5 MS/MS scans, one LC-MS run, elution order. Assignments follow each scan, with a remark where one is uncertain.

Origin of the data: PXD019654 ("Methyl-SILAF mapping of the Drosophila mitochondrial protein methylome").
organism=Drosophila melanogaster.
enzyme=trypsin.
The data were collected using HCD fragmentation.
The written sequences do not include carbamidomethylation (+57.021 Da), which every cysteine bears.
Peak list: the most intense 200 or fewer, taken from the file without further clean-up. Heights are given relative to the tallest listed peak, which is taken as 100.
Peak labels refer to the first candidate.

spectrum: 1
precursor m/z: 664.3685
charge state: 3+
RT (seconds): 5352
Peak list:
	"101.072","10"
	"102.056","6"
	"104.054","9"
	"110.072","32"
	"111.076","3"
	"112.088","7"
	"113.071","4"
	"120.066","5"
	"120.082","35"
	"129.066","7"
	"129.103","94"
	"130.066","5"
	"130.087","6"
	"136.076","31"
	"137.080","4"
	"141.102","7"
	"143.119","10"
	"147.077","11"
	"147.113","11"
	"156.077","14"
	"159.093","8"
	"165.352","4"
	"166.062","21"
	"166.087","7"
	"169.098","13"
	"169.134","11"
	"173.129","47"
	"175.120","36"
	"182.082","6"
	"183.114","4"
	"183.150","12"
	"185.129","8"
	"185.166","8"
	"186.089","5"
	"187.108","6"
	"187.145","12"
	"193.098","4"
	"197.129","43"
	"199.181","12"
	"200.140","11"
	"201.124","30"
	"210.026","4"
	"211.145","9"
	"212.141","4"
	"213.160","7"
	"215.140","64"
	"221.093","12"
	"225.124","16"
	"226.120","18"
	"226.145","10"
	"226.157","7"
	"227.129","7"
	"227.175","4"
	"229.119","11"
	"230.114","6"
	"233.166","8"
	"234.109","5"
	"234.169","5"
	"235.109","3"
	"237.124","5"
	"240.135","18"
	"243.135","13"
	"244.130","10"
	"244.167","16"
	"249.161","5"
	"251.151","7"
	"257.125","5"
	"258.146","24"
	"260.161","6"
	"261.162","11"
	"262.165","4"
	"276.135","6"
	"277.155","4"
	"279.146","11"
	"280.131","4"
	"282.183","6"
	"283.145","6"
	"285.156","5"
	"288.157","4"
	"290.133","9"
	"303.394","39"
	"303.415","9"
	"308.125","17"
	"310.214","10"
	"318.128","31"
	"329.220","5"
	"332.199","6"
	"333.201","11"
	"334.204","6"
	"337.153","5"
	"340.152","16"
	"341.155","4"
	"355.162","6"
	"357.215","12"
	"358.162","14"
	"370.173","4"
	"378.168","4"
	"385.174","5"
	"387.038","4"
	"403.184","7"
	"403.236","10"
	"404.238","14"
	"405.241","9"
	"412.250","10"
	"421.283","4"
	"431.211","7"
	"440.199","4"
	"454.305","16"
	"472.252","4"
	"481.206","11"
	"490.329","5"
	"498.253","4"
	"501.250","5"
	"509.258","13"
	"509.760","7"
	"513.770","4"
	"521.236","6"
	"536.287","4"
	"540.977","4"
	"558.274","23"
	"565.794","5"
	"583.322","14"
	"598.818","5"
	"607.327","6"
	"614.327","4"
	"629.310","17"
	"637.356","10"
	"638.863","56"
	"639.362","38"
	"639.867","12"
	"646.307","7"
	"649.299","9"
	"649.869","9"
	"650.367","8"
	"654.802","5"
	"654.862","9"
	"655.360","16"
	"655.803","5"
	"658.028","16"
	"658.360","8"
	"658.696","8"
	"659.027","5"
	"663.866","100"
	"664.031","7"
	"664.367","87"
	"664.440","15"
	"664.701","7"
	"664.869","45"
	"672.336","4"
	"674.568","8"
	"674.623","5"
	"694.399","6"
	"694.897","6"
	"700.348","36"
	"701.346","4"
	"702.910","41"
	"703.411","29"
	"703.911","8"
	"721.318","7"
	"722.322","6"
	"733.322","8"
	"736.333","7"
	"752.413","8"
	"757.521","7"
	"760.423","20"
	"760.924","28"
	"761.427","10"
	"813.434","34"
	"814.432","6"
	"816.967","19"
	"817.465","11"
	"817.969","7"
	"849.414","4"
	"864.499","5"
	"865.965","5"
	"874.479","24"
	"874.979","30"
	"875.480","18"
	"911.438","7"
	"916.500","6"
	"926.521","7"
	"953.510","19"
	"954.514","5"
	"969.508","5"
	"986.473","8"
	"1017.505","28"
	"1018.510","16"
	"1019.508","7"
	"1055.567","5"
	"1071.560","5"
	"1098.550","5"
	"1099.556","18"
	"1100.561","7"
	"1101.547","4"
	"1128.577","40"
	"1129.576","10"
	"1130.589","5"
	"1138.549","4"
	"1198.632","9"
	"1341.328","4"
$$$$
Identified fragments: 175.120 -> y1 +R, 412.250 -> y6++, 638.863 -> y10++, 702.910 -> y11++ +K, 760.423 -> y12++ +D, 816.967 -> y13++ +L, 874.479 -> y14++ +D, 583.322 -> y14+++, 243.135 -> b2 +EL, 358.162 -> b3 +D, 694.399 -> y11-NH3++, 865.965 -> y14-NH3++, 225.124 -> b2-H2O, 340.152 -> b3-H2O, 102.056 -> a1, 215.140 -> a2, 658.028 -> parent-H2O+++, 664.031 -> parent+++, 357.215 -> internal LDK, 110.072 -> Imm-H, 112.088 -> Imm-R-NH3, 111.076 -> Imm-H isotope, 341.155 -> b3-H2O isotope, 639.362 -> y10++ isotope, 639.867 -> y10++ 2nd isotope, 658.360 -> parent-H2O+++ isotope, 658.696 -> parent-H2O+++ 2nd isotope, 659.027 -> parent-H2O+++ 3rd isotope, 664.367 -> parent+++ isotope, 664.701 -> parent+++ 2nd isotope, 694.897 -> y11-NH3++ isotope, 703.411 -> y11++ isotope, 703.911 -> y11++ 2nd isotope, 760.924 -> y12++ isotope, 761.427 -> y12++ 2nd isotope, 817.465 -> y13++ isotope, 817.969 -> y13++ 2nd isotope, 874.979 -> y14++ isotope, 875.480 -> y14++ 2nd isotope
Peptide candidates:
* ELDLDKPLNEHELIRR picked at isotope +1, fairly confident, 90%
Calculated mass: 1989.0643 Da
Explained intensity: 30%
From protein: Glycine cleavage system P protein (Gldc, Q9VH09)
Residues the ladder does not order: E1-L2, P7-E10, H11-R15

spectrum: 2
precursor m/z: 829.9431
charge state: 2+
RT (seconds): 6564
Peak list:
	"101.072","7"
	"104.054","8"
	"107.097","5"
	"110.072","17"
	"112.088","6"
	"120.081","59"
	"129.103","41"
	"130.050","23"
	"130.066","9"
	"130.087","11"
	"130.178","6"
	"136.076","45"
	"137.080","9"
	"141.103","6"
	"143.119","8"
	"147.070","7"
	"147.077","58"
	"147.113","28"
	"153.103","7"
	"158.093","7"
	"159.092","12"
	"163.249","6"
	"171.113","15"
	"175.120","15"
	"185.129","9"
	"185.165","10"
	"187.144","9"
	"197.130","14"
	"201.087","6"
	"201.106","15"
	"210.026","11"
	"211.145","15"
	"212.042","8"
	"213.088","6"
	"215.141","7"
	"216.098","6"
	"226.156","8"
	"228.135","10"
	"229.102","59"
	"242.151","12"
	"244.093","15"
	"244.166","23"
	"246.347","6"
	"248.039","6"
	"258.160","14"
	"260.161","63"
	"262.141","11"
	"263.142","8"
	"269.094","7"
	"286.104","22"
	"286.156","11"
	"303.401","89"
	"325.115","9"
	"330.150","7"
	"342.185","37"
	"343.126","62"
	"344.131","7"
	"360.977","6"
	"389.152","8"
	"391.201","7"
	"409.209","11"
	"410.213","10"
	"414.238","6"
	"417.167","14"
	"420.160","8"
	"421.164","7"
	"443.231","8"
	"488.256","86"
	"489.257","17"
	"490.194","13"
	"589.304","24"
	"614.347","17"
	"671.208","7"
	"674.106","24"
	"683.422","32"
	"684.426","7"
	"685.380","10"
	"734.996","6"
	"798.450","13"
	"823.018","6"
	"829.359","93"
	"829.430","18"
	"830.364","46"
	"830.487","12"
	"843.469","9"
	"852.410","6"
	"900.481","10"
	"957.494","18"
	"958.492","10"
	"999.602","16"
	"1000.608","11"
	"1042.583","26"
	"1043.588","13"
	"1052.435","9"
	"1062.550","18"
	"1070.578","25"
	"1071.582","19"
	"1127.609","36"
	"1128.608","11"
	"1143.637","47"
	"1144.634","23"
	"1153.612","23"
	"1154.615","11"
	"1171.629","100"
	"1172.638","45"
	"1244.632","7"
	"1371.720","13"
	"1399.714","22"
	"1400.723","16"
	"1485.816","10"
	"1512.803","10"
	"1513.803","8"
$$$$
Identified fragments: 147.077 -> y1 +Q, 260.161 -> y2 +L, 391.201 -> y3 +M, 488.256 -> y4 +P, 589.304 -> y5 +T, 614.347 -> b5, 685.380 -> b6 +A, 900.481 -> b9 +GGT, 957.494 -> b10 +G, 1070.578 -> b11 +I, 1171.629 -> b12 +T, 1399.714 -> b14 +PM, 1512.803 -> b15 +L, 130.050 -> y1-NH3, 242.151 -> y2-H2O, 1153.612 -> b12-H2O, 1042.583 -> a11, 1143.637 -> a12, 1371.720 -> a14, 216.098 -> internal GGT, 330.150 -> internal TPM, 342.185 -> internal PML, 443.231 -> internal ITPM, 101.072 -> Imm-Q, 104.054 -> Imm-M, 112.088 -> Imm-R-NH3, 489.257 -> y4 isotope, 958.492 -> b10 isotope, 1043.588 -> a11 isotope, 1071.582 -> b11 isotope, 1144.634 -> a12 isotope, 1154.615 -> b12-H2O isotope, 1172.638 -> b12 isotope, 1400.723 -> b14 isotope, 1513.803 -> b15 isotope
Peptide candidates:
* RVNMIAGGTGITPMLQ, confident, 99%
Calculated mass: 1657.8644 Da
Explained intensity: 40%
Residues the ladder does not order: R1-I5, G7-T9

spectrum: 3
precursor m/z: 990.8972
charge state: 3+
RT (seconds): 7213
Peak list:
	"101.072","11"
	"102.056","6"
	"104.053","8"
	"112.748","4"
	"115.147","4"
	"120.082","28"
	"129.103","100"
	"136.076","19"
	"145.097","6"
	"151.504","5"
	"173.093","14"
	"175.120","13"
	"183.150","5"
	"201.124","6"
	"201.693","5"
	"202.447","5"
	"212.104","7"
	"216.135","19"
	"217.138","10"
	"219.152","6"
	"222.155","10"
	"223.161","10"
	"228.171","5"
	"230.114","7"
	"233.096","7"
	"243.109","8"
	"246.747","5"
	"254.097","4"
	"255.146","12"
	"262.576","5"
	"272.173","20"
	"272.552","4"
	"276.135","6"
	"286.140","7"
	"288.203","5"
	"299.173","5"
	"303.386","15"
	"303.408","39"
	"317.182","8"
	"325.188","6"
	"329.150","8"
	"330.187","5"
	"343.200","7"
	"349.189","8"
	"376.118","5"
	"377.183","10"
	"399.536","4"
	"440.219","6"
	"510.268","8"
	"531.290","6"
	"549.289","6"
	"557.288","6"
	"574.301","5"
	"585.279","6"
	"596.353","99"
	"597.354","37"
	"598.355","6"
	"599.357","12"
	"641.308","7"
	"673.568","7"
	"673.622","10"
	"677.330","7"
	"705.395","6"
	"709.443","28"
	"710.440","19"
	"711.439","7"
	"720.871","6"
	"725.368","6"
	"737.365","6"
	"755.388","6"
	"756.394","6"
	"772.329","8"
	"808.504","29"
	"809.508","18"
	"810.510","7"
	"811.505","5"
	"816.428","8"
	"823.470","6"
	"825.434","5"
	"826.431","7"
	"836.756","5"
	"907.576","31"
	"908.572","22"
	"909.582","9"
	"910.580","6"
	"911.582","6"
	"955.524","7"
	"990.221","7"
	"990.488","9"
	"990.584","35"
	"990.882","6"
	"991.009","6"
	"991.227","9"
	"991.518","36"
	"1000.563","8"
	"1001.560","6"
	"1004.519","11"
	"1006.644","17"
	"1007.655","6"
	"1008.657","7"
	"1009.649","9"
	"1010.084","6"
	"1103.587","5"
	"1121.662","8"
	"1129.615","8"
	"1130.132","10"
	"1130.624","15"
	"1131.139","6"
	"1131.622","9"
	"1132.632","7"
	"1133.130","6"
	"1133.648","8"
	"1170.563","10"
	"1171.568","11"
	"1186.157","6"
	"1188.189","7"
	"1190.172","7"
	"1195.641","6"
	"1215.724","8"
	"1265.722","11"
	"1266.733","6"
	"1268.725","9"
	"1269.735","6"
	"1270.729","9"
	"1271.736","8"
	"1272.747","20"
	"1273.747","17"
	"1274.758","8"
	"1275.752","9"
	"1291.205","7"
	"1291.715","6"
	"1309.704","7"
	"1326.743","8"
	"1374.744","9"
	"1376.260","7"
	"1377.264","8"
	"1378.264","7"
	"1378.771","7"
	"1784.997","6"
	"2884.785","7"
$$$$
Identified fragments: 175.120 -> y1 +R, 288.203 -> y2 +L, 201.124 -> b2 +TV, 826.431 -> b9, 1376.260 -> y25-H2O++, 1133.648 -> b12-H2O, 1268.725 -> b24-H2O++, 101.072 -> Imm-Q, 102.056 -> Imm-E, 120.082 -> Imm-F
Peptide candidates:
* TVSGVN[Deamidated]GPLVILDEVKFPKFAEIVQLR picked at isotope +1, tentative, 40%

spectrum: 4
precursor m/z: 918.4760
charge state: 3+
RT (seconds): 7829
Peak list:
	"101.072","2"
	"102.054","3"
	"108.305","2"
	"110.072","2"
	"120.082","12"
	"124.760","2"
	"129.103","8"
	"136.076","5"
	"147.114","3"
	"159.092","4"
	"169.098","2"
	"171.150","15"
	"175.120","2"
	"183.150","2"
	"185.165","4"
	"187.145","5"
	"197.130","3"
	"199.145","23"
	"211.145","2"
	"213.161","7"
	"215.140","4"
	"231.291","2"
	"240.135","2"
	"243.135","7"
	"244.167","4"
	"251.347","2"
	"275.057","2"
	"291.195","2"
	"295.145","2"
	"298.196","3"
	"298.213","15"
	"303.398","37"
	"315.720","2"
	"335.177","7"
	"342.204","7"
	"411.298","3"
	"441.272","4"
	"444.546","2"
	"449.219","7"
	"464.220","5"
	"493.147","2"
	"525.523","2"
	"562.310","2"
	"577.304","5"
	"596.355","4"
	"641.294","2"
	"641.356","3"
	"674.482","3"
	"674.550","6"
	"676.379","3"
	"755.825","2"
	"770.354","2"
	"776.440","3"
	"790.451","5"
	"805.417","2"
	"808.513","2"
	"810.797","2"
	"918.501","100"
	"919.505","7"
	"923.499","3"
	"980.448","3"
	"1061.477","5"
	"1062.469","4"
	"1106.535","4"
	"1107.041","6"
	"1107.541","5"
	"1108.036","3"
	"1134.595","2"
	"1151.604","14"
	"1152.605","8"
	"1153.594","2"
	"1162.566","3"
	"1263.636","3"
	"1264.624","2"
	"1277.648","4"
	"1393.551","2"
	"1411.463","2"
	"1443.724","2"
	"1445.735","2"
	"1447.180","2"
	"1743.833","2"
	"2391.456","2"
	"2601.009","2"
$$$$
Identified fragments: 147.114 -> y1 +K, 335.177 -> y3 +GM, 449.219 -> y5 +GG, 562.310 -> y6 +I, 776.440 -> y8 +TL, 923.499 -> y9 +F, 1151.604 -> y11 +PM, 1106.535 -> y19++, 199.145 -> b2 +VV, 298.213 -> b3 +V, 411.298 -> b4 +L, 129.103 -> y1-H2O, 171.150 -> a2, 342.204 -> internal VLE, 441.272 -> internal VVLE, 770.354 -> internal PEDKHY, 101.072 -> Imm-Q, 110.072 -> Imm-H, 120.082 -> Imm-F, 136.076 -> Imm-Y, 1107.041 -> y19++ isotope, 1107.541 -> y19++ 2nd isotope, 1108.036 -> y19++ 3rd isotope, 1152.605 -> y11 isotope
Peptide candidates:
* VVVLEPEDKHYYQPMFTLIGGGMK picked at isotope +2, fairly confident, 90%
Calculated mass: 2750.3812 Da
Explained intensity: 34%
From protein: Sulfide:quinone oxidoreductase, mitochondrial (Sqor, Q9VZF6)
Residues the ladder does not order: P6-Q13, P14-M15, T17-L18, G22-M23

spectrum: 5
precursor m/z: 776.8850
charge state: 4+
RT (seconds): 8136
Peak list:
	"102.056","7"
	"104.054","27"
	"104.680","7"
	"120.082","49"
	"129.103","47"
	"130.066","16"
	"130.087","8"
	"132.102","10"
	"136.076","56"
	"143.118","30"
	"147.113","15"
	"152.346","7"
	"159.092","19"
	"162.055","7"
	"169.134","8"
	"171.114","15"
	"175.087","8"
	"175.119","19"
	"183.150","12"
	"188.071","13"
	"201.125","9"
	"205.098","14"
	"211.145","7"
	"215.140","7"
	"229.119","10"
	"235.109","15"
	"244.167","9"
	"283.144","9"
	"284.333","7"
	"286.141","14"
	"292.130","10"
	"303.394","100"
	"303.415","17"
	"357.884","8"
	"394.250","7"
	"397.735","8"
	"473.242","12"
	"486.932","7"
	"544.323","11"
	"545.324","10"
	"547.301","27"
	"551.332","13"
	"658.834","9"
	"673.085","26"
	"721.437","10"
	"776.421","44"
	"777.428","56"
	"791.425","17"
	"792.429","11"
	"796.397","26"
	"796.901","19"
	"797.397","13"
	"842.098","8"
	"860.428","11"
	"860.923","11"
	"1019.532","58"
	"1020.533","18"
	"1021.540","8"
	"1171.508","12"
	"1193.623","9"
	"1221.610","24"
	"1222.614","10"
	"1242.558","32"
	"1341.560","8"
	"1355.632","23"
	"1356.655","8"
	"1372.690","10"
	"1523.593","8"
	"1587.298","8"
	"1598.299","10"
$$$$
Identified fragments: 175.119 -> y1 +R, 544.323 -> y5, 658.834 -> y12++, 796.397 -> y15++ +GFA, 860.428 -> y16++ +Q, 547.301 -> b4, 791.425 -> b6 +PF, 1019.532 -> b8 +ID, 1221.610 -> b10 +MA, 1193.623 -> a10, 286.141 -> internal GDI, 473.242 -> internal PFID, 104.054 -> Imm-M, 120.082 -> Imm-F, 136.076 -> Imm-Y, 545.324 -> y5 isotope, 792.429 -> b6 isotope, 796.901 -> y15++ isotope, 797.397 -> y15++ 2nd isotope, 860.923 -> y16++ isotope, 1020.533 -> b8 isotope, 1021.540 -> b8 2nd isotope, 1222.614 -> b10 isotope
Peptide candidates:
* RNLYPFIDMAYQGFATGDIDRDAQAVR picked at isotope +1, fairly confident, 90%
Calculated mass: 3102.4982 Da
Explained intensity: 39%
Residues the ladder does not order: R1-Y4, P5-F6, I7-D8, M9-A10, G13-A15, T16-D22, A23-V26